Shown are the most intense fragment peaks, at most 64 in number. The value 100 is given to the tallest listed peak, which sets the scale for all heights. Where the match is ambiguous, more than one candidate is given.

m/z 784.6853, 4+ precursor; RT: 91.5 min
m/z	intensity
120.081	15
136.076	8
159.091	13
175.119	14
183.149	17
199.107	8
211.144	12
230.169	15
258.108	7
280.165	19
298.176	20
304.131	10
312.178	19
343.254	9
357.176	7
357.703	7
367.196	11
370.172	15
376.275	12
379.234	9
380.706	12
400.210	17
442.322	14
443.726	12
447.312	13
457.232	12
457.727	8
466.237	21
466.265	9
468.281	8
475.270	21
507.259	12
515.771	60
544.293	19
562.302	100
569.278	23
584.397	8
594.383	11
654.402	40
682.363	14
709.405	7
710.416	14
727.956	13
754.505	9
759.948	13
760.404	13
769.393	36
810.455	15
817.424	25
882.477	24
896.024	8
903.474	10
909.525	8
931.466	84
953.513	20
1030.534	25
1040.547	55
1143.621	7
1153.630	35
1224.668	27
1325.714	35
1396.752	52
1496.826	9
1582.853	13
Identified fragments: 175.12 is y1, 312.18 is y2, 569.28 is y5, 682.36 is y6, 769.39 is y7, 882.48 is y8, 953.51 is y9, 1040.55 is y10, 1153.63 is y11, 1224.67 is y12, 1325.71 is y13, 1396.75 is y14, 1582.85 is y16, 475.27 is b3, 562.30 is b4, 760.40 is b6, 817.42 is b7, 931.47 is b8, 1030.53 is b9, 1143.62 is b10, 544.29 is b4-H2O, 903.47 is a8, 183.15 is int PL-CO, 199.11 is int PT, 211.14 is int PL, 258.11 is int GAE, 280.17 is int LSP-H2O, 298.18 is int LSP, 357.18 is int ASPT, 370.17 is int PTGN, 468.28 is int PLSVA, 230.17 is tag ion
Peptide call: (+229.16)-SSASPTGNVLLSPLSVATALSALSLGAEHR
Match confidence: 0.99
Modifications: a TMT 6/10/11-plex tag on the N-terminus | Chemical formula: C133[13C]4H232N37[15N]O45 | Monoisotopic mass: 3134.7138 Da | Error: -0.6 ppm | Bond coverage: 20 of 29 | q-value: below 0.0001 | Measured neutral mass: 3134.712 Da | Stretches of unproven order: S1-A3, P5-T6, L11-L14, S15-V16, G26-E28

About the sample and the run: Organism of origin: Mus musculus. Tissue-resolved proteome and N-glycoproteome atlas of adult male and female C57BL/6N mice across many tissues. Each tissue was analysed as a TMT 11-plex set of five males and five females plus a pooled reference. The sample: strain: C57BL/6N; sex: male and female mixed in TMT set. Digestion: trypsin. The instrument in this experiment was Orbitrap Exploris 240; ions were fragmented by HCD.